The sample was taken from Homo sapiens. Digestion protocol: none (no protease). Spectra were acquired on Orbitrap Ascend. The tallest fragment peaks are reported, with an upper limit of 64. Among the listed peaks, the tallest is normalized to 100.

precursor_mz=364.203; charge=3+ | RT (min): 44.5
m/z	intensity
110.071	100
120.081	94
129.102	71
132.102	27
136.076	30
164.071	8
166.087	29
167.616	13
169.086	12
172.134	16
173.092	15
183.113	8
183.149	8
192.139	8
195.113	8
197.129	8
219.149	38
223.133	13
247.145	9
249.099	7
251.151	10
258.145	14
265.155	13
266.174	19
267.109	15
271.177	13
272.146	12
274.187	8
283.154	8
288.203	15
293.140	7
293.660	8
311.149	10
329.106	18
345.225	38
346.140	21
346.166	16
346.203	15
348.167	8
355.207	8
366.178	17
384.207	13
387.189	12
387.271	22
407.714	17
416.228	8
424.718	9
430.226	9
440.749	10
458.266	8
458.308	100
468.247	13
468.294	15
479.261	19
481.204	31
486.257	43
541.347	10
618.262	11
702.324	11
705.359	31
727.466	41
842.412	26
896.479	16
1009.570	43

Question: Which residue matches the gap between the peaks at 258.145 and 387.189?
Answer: Observed 129.044, residue mass 129.043, matched to glutamate (E).

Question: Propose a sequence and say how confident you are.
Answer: {"KEEVM(ox)AVRL": "secure, 99%"}

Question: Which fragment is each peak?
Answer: 132.10 = y_1+ +L, 288.20 = y_2+ +R, 387.27 = y_3+ +V, 458.31 = y_4+ +A, 258.15 = b_2+ +KE, 387.19 = b_3+ +E, 486.26 = b_4+ +V, 271.18 = y_2-NH3+, 541.35 = y_5-CH4SO+, 468.25 = b_4-H2O+